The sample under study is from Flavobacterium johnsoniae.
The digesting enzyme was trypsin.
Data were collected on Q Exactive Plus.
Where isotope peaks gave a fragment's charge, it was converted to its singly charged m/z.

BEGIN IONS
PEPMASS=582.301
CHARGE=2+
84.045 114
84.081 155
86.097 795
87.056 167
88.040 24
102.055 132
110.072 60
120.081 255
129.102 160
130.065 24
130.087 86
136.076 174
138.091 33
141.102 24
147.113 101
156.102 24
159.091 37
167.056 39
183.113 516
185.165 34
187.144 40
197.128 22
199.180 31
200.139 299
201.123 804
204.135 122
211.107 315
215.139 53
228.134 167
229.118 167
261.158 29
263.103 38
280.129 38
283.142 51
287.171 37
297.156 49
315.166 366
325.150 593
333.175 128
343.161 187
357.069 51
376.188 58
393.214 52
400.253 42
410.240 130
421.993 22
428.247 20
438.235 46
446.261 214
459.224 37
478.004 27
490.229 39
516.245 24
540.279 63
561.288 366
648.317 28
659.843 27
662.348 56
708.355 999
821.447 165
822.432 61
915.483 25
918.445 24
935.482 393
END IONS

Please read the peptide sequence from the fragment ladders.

The neutral mass of the precursor (m/z 582.301, 2+) is 1162.587 Da.

Starting from water plus a proton (19.018), the y series reads from the C-terminus:
y1 147.113: +128.095 = K
y2 204.135: +57.022 = G
y3 333.175: +129.040 = maybe E
y4 446.261: +113.086 = L/I
y5 561.288: +115.027 = D
y6 708.355: +147.067 = F
y7 821.447: +113.092 = L/I
y8 935.482: +114.035 = N
The gap from the last y ion to the whole peptide (MH+) is 228.11, which corresponds to a gap that may be D + L/I, or E + V, or M + P (this step gives no order)

For the b series, read from the N-terminus and start from a proton (1.007):
b2 229.118: +228.111 = a gap that may be D + L/I, or E + V, or M + P (this step gives no order)
b3 343.161: +114.043 = N

Partial sequence: [228.111]NLFDL[129.040]GK. Leu and Ile weigh the same, so both are written L.

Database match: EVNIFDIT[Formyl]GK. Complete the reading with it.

228.111 = EV (calculated 228.111)
129.040 = T[Formyl] (calculated 129.043)
Calculated mass 1162.587 Da; observed 1162.587 Da.

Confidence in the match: high, 90%
Assignments: 84.045 imm. E-H2O, 84.081 imm. K-NH3, 86.097 imm. L/I, 87.056 imm. N, 88.040 imm. D, 102.055 a1, 120.081 imm. F, 129.102 y1-H2O, 130.087 y1-NH3, 147.113 y1, 200.139 int. NI-CO, 201.123 a2, 204.135 y2, 211.107 b2-H2O, 228.134 int. NI, 229.118 b2, 261.158 int. IF, 263.103 int. FD, 315.166 a3, 325.150 b3-H2O, 333.175 y3, 343.161 b3, 376.188 int. IFD, 428.247 y4-H2O, 438.235 b4-H2O, 446.261 y4, 490.229 int. NIFD, 561.288 y5, 708.355 y6, 821.447 y7, 918.445 y8-NH3, 935.482 y8